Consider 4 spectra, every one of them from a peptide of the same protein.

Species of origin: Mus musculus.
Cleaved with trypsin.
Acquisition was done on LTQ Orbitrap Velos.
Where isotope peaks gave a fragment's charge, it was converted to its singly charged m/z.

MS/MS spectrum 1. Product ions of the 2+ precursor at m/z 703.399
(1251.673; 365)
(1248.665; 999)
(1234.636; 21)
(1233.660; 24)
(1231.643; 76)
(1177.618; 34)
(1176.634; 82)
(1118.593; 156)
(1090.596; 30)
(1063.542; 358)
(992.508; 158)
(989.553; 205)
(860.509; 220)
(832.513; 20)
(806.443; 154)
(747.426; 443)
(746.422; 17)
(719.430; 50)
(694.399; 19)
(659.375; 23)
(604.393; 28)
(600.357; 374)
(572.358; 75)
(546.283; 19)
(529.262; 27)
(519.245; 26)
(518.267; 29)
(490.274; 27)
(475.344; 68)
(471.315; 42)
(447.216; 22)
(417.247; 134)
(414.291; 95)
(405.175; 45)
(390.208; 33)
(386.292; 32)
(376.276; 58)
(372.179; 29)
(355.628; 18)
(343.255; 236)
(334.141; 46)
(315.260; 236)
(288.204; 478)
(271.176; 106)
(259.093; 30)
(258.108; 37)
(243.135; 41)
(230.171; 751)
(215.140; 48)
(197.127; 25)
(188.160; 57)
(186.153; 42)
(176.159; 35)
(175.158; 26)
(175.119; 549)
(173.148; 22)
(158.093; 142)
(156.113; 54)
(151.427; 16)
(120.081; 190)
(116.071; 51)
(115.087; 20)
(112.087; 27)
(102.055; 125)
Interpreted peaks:
175.119 y1
288.204 y2
417.247 y3
659.375 y5
806.443 y6
992.508 y8
1063.542 y9
343.255 b1
414.291 b2
471.315 b3
600.357 b4
747.426 b5
860.509 b6
989.553 b7
1118.593 b8
158.093 y1-NH3
271.176 y2-NH3
529.262 y4-NH3
315.260 a1
572.358 a4
719.430 a5
832.513 a6
1090.596 a8
694.399 parent-H2O 2+
215.140 internal-LE-CO
243.135 internal-LE
258.108 internal-AGQ[+0.9840]
259.093 internal-EE
334.141 internal-GQ[+0.9840]F
372.179 internal-LEE
405.175 internal-AGQ[+0.9840]F
519.245 internal-Q[+0.9840]FLE
102.055 imm(E)
112.087 imm(R-NH3)
120.081 imm(F)
230.171 cleaved tag
Putative IDs:
#1 [+229.1629]-LAGQ[+0.9840]FLEELR (0.99)

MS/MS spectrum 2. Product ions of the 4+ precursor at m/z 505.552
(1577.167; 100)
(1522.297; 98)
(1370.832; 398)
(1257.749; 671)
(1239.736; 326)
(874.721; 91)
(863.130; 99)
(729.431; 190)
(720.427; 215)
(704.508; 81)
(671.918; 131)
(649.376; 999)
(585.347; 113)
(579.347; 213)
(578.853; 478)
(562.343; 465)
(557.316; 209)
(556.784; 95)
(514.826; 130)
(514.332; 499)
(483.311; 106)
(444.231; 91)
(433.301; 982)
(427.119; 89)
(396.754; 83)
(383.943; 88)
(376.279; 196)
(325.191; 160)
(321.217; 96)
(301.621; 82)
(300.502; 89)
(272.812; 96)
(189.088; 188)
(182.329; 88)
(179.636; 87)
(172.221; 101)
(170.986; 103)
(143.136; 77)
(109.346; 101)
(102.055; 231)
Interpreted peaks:
376.279 y1
433.301 y2
562.343 y3
649.376 y4
325.191 y4 2+
514.332 b7 2+
578.853 b8 2+
1257.749 b9
1370.832 b10
729.431 b11 2+
1239.736 b9-H2O
720.427 b11-H2O 2+
102.055 imm(E)
Putative IDs:
#1 GRTELLK[+229.1629]ETISEGK[+229.1629] (0.99)

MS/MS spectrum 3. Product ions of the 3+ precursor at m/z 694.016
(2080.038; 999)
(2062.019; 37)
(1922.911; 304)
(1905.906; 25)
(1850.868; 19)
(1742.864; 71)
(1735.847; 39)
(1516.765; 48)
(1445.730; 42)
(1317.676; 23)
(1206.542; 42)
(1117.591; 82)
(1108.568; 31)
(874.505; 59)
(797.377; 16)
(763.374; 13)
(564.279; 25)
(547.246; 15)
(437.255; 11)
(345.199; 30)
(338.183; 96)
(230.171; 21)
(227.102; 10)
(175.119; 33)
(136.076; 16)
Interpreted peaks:
175.119 y1
338.183 y2
564.279 y4
763.374 y6
1206.542 y10
1735.847 y13
345.199 b1
874.505 b4
1117.591 b6
1317.676 b8
1445.730 b9
1516.765 b10
1742.864 b12
547.246 y4-NH3
2080.038 parent
136.076 imm(Y)
230.171 cleaved tag
Putative IDs:
#1 [+229.1629]-N[+0.9840]GK[+229.1629]DQDAEQAPEYR (0.99)

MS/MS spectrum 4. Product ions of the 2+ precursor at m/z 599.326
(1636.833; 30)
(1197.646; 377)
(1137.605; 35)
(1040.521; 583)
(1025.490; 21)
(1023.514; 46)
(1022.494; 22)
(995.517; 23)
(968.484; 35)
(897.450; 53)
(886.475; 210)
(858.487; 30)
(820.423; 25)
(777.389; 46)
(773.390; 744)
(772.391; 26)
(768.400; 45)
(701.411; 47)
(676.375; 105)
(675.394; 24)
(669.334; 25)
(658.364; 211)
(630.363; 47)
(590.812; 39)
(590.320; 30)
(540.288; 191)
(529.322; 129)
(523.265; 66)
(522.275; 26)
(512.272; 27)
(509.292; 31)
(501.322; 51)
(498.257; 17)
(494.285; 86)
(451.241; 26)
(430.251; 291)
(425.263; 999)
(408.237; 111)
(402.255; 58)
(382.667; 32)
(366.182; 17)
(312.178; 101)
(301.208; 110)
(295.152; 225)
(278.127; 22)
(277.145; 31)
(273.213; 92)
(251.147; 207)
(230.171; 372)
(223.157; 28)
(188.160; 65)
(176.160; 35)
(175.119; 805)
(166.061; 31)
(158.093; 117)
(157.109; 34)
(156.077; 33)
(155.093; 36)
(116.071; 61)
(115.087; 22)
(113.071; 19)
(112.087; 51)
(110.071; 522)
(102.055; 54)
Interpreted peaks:
175.119 y1
312.178 y2
425.263 y3
540.288 y4
669.334 y5
768.400 y6
897.450 y7
301.208 b1
430.251 b2
529.322 b3
658.364 b4
773.390 b5
886.475 b6
512.272 b7 2+
157.109 y1-H2O
158.093 y1-NH3
295.152 y2-NH3
408.237 y3-NH3
523.265 y4-NH3
273.213 a1
402.255 a2
501.322 a3
630.363 a4
590.320 parent-H2O 2+
590.812 parent-NH3 2+
1197.646 parent
102.055 imm(E)
110.071 imm(H)
112.087 imm(R-NH3)
230.171 cleaved tag
Putative IDs:
#1 [+229.1629]-AEVEN[+0.9840]LHR (0.99)

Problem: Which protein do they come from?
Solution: Myelin-oligodendrocyte glycoprotein (Mog, Q61885).

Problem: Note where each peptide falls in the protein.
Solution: NGKDQDAEQAPEYR (81-94), GRTELLKETISEGK (95-108), AEVENLHR (187-194), LAGQFLEELR (234-243).

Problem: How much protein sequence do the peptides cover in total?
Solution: 19% coverage, from 46 of 246 residues.